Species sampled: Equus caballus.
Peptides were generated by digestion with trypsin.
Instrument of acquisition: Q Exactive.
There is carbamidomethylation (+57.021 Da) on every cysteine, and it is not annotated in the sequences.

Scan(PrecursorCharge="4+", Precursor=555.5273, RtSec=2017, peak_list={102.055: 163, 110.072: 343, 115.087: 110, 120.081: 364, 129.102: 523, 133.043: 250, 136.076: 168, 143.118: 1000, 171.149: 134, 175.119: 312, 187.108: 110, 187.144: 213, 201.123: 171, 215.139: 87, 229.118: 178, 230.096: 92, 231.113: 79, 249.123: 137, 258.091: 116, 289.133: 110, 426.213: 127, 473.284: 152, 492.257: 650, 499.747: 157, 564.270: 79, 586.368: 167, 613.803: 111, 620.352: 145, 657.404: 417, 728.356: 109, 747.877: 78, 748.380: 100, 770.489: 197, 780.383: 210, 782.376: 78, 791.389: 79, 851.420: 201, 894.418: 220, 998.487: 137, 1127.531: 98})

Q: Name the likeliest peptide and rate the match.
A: KLYSETGDVVEFACKPGYR (prob. 99%)

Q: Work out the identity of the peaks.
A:
- 175.119: y1
- 492.257: y4
- 620.352: y5
- 780.383: y6
- 851.420: y7
- 426.213: y7++
- 998.487: y8
- 499.747: y8++
- 1127.531: y9
- 564.270: y9++
- 613.803: y10++
- 894.418: b8
- 102.055: immonium E
- 120.081: immonium F
- 133.043: immonium C(cam)
- 136.076: immonium Y

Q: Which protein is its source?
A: Complement factor H (CFH, F7E3H8), residues 1143 to 1161; it is shared, with other genes numbering 2.

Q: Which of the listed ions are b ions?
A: b8.

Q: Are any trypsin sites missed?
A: 1 in total, after K1.

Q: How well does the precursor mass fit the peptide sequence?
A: +3.3 ppm, based on a calculated m/z of 555.5255.